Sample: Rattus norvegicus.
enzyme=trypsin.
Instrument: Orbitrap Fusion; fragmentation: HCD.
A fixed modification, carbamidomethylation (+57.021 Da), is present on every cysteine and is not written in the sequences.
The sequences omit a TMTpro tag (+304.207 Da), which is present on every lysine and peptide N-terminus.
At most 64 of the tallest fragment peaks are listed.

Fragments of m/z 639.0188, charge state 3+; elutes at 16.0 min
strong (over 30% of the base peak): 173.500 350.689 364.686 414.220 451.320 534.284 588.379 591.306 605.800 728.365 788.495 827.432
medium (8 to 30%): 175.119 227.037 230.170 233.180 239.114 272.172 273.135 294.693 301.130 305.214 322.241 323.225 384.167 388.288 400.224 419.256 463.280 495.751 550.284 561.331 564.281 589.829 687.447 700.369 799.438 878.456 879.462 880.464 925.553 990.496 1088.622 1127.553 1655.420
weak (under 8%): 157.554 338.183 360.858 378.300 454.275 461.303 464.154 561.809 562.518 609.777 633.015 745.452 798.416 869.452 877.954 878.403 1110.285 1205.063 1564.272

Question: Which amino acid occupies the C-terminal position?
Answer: It is lysine (K).

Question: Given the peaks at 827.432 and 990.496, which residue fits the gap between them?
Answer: They sit 163.064 apart, and that matches tyrosine (Y) (residue mass 163.063).

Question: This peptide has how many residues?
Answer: Peptide length = 11 residues.

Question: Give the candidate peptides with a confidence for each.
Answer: NDGHVYHTVHK
Confidence in the match: 0.99

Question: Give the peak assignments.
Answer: 451.320 (y1), 588.379 (y2), 294.693 (y2^2+), 687.447 (y3), 788.495 (y4), 925.553 (y5), 463.280 (y5^2+), 1088.622 (y6), 419.256 (b1), 534.284 (b2), 591.306 (b3), 728.365 (b4), 364.686 (b4^2+), 827.432 (b5), 414.220 (b5^2+), 990.496 (b6), 495.751 (b6^2+), 1127.553 (b7), 564.281 (b7^2+), 454.275 (y5-H2O^2+), 605.800 (b8-H2O^2+), 700.369 (a4), 799.438 (a5), 633.015 (precursor-H2O^3+), 239.114 (internal HT), 273.135 (internal YH-CO), 301.130 (internal YH), 338.183 (internal HTV), 305.214 (intact tag)

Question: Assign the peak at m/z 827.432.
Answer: Ion: b5. m/z: 827.432. Corresponds to the first 5 residues (NDGHV), charge 1+.

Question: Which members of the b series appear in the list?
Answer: b1, b2, b3, b4, b5, b6 and b7.

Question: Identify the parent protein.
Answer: Sodium-dependent phosphate transporter 2 (Slc20a2, Q63488), residues 339 to 349.